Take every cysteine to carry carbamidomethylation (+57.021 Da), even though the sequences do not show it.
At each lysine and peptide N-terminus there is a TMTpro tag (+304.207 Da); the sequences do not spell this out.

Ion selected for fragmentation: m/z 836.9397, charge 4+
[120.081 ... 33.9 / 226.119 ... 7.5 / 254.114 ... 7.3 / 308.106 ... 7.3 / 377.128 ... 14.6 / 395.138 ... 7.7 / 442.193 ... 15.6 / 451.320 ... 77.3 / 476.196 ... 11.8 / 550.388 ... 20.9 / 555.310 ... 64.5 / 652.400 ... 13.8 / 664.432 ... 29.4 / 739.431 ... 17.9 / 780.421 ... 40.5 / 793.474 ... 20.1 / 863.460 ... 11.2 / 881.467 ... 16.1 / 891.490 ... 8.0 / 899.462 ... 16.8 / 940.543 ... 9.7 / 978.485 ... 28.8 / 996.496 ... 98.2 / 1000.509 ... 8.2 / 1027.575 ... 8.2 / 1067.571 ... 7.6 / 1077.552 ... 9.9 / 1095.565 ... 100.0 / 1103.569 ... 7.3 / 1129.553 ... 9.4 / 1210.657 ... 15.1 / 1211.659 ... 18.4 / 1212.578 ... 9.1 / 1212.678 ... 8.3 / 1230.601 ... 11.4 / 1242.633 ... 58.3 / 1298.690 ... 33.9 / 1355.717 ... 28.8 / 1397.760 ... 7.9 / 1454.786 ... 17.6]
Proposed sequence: SYPQTDVFLVCFSVVSPSSFENVK
Confidence: firm, 99%
PTMs: only the fixed ones
Elemental formula: C141[13C]14H236N30[15N]4O45S
Theoretical neutral mass: 3343.7296 Da
Mass error: +0.0 ppm
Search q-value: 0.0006
Species: Rattus norvegicus
Specificity: one end was not made by the enzyme
Labelled peaks:
| m/z | ion |
|---|---|
| 451.320 | y1 +K |
| 550.388 | y2 +V |
| 664.432 | y3 +N |
| 793.474 | y4 +E |
| 940.543 | y5 +F |
| 1027.575 | y6 +S |
| 1211.659 | y8 +PS |
| 1298.690 | y9 +S |
| 1397.760 | y10 +V |
| 555.310 | b2 +SY |
| 780.421 | b4 +PQ |
| 881.467 | b5 +T |
| 996.496 | b6 +D |
| 1095.565 | b7 +V |
| 1242.633 | b8 +F |
| 1355.717 | b9 +L |
| 1454.786 | b10 +V |
| 863.460 | b5-H2O |
| 978.485 | b6-H2O |
| 1077.552 | b7-H2O |
| 1067.571 | a7 |
| 226.119 | internal-PQ |
| 308.106 | internal-CF |
| 377.128 | internal-CFS-H2O |
| 395.138 | internal-CFS |
| 442.193 | internal-PQTD |
| 120.081 | immonium F |

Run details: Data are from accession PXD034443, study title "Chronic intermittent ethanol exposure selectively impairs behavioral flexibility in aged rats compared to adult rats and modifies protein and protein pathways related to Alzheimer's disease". Sample species: Rattus norvegicus. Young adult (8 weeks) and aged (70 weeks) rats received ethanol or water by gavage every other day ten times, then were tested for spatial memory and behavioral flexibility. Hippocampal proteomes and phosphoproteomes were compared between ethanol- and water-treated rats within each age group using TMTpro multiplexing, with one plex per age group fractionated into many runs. Sample conditions: material: hippocampus; time: aged (70 weeks old at start); tmt mix: ethanol gavage and water gavage rats; fraction: 11. Digest: trypsin. The mass spectrometer was Q Exactive HF.